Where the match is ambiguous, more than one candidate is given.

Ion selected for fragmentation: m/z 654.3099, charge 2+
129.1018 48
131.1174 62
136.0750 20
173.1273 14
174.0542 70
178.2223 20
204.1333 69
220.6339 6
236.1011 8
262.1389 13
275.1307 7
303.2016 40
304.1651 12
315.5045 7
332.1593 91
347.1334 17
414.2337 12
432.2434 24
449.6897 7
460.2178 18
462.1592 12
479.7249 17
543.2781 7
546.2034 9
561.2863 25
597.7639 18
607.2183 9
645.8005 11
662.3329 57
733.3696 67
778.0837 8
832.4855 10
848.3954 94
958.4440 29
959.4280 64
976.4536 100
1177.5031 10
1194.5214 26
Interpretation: IW(diox)QDATEEVGK, 90%
Calculated mass: 1306.6041 Da | Mass error: +0.9 ppm | Bonds covered: 9 of 10 | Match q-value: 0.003 | Protein: DNA-directed RNA polymerase subunit beta' (rpoC, A0QS66) | Location: 776-786 | Protein's organism: Mycolicibacterium smegmatis | Observed mass: 1306.605 Da
Ion assignments:
204.1333 y2
303.2016 y3
432.2434 y4
561.2863 y5
662.3329 y6
733.3696 y7
848.3954 y8
976.4536 y9
1194.5214 y10
597.7639 y10^2
332.1593 b2
460.2178 b3
129.1018 y1-H2O
414.2337 y4-H2O
543.2781 y5-H2O
958.4440 y9-H2O
959.4280 y9-NH3
479.7249 y9-H2O^2
1177.5031 y10-NH3
304.1651 a2
347.1334 int(W(diox)Q)
462.1592 int(W(diox)QD)

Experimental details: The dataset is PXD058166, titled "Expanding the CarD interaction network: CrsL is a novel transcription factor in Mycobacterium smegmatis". The biological material was derived from Mycolicibacterium smegmatis. Protein digestion was performed with trypsin. Acquisition: HCD on Orbitrap Fusion Lumos.